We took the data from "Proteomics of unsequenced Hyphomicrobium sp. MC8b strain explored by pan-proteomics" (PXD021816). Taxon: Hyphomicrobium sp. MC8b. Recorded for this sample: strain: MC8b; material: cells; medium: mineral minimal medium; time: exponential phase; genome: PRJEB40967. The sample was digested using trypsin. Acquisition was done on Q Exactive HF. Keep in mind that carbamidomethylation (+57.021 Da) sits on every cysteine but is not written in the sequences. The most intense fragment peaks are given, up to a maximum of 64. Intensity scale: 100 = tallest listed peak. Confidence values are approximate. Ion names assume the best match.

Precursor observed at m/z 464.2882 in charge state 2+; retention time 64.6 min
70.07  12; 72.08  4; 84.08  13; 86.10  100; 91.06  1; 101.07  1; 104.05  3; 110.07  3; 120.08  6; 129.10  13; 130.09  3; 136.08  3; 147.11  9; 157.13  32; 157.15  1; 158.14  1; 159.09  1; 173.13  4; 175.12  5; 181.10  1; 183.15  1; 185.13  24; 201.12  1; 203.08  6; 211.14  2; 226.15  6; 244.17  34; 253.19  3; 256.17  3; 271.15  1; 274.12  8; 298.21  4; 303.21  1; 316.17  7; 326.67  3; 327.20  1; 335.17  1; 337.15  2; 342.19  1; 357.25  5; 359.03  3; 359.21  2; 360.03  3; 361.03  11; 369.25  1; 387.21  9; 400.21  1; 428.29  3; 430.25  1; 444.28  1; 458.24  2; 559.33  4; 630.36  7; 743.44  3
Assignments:
- 147.11: y1 +K
- 244.17: y2 +P
- 357.25: y3 +L
- 428.29: y4 +A
- 559.33: y5 +M
- 630.36: y6 +A
- 743.44: y7 +L
- 185.13: b2 +LA
- 298.21: b3 +L
- 369.25: b4 +A
- 129.10: y1-H2O
- 130.09: y1-NH3
- 226.15: y2-H2O
- 157.13: a2
- 183.15: internal LP-CO
- 203.08: internal AM
- 211.14: internal LP
- 256.17: internal ALA
- 274.12: internal AMA
- 316.17: internal LAM
- 387.21: internal ALAM
- 70.07: immonium P
- 84.08: immonium K-NH3
- 86.10: immonium L/I
- 104.05: immonium M
Peptide candidates:
- LALAMALPK, 0.99
PTMs: none
Calculated mass: 926.5623 Da
Mass error: -0.5 ppm
Share of listed intensity explained: 81%
Bonds covered: 7 of 8
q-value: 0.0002
Observed mass: 926.562 Da
Order not shown by the fragments: L1-A2